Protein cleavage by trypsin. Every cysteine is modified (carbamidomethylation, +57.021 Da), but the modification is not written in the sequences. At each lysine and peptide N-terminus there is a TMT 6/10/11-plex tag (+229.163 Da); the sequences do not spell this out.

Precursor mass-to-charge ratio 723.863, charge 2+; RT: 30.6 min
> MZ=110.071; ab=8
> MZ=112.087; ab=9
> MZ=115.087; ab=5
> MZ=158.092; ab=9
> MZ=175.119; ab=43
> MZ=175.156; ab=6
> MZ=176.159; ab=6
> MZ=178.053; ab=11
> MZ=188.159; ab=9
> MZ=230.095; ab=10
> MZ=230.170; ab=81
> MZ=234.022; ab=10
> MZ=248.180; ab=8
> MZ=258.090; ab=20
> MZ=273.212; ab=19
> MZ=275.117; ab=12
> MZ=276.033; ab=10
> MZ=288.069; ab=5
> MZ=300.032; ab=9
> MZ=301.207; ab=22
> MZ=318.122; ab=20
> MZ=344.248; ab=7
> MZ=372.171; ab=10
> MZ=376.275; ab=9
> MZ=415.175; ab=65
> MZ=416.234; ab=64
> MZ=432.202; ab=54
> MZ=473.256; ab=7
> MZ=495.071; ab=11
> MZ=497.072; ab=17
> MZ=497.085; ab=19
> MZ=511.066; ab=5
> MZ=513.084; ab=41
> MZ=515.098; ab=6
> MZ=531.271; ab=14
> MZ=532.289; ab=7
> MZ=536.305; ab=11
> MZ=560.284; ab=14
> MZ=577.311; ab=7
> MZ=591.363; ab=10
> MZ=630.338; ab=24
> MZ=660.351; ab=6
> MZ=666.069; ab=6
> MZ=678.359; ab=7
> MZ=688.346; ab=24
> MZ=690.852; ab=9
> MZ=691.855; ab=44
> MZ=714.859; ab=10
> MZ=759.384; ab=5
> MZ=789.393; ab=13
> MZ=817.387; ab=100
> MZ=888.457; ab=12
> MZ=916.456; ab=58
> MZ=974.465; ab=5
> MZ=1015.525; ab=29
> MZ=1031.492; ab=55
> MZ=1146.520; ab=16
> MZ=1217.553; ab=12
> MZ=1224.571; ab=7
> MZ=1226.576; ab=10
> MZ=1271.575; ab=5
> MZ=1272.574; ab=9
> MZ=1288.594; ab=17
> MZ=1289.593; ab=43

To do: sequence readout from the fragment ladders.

Precursor at m/z 723.863 and 2+, hence neutral mass 1445.711 Da.

y series, C-terminal end first, starting from the mass of water plus a proton (19.018):
y1 175.119: +156.101 = R
y3 432.202: +257.083 = a gap that may be C(+57.02) + P, or E + Q (this step gives no order)
y4 531.271: +99.069 = V
y5 630.338: +99.067 = V
y6 759.384: +129.046 = E
y8 974.465: +215.081 = a gap that may be N + T, or Q + S (this step gives no order)
y9 1031.492: +57.027 = G
y10 1146.520: +115.028 = D
Mass difference, last y ion to MH+: 300.20 = A with the terminal +229.16

Reading from the N-terminal end, the b series starts at a proton (1.007):
b1 301.207: +300.200 = A with the terminal +229.16
b2 416.234: +115.027 = D
b3 473.256: +57.022 = G
b4 560.284: +87.028 = S
b5 688.346: +128.062 = Q
b6 817.387: +129.041 = E
b7 916.456: +99.069 = V
b8 1015.525: +99.069 = V
Remainder from the last b ion to MH+ minus water: 413.18 = a stretch of undetermined residues

Putting the steps together: ADGSQEVV<257.083>R. This is not a full sequence.

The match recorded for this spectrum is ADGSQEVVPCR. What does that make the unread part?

257.083 Da is PC(+57.02), whose residues add up to 257.083.
The whole peptide comes to 1445.714 Da, against 1445.711 measured.

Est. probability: 99%
Annotated peaks:
* 817.387 = b6+
* 230.170 = cleaved tag
* 415.175 = y3-NH3+
* 416.234 = b2+
* 916.456 = b7+
* 1031.492 = y9+
* 432.202 = y3+
* 175.119 = y1+
* 1015.525 = b8+
* 688.346 = b5+
* 630.338 = y5+
* 301.207 = b1+
* 318.122 = y2-NH3+
* 258.090 = internal PC
* 273.212 = a1+
* 1146.520 = y10+
* 531.271 = y4+
* 560.284 = b4+
* 789.393 = a6+
* 888.457 = a7+
* 230.095 = internal PC-CO
* 714.859 = parent-H2O++
* 112.087 = imm(R-NH3)
* 158.092 = y1-NH3+
* 473.256 = b3+
* 532.289 = a4+
* 660.351 = a5+
* 759.384 = y6+
* 974.465 = y8+